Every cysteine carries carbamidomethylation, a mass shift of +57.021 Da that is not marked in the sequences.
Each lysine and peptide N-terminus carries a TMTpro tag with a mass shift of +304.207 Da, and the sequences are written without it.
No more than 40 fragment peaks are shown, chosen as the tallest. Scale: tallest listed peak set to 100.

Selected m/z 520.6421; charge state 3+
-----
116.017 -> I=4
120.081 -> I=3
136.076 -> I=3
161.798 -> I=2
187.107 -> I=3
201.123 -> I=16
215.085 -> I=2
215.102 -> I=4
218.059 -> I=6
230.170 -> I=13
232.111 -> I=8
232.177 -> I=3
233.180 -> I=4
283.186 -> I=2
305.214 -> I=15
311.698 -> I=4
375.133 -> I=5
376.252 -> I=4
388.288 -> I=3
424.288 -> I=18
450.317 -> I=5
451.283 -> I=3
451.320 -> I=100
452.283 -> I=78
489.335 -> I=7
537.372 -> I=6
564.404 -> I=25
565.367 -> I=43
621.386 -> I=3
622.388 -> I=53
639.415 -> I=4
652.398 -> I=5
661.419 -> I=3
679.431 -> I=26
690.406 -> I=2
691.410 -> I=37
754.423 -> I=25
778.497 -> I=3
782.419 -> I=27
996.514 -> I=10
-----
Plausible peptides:
* FLGCVDIK [0.99]
Modified residues: only the fixed ones; Calculated monoisotopic mass: 1558.9038 Da; Error: +0.4 ppm; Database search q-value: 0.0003; Neutral mass: 1558.904 Da
Fragment matches:
451.320  y_1
564.404  y_2
679.431  y_3
778.497  y_4
452.283  b_1
565.367  b_2
622.388  b_3
782.419  b_4
996.514  b_6
661.419  y_3-18
424.288  a_1
537.372  a_2
754.423  a_4
187.107  int(VD-28)
215.102  int(VD)
218.059  int(GC)
375.133  int(CVD)
120.081  Imm-F
305.214  whole tag

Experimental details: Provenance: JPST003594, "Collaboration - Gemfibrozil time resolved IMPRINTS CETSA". The sample derives from Homo sapiens. Sample details: strain: PC3; fraction: 18. The protease here was trypsin. Fragment spectra were generated by HCD and measured on Q Exactive.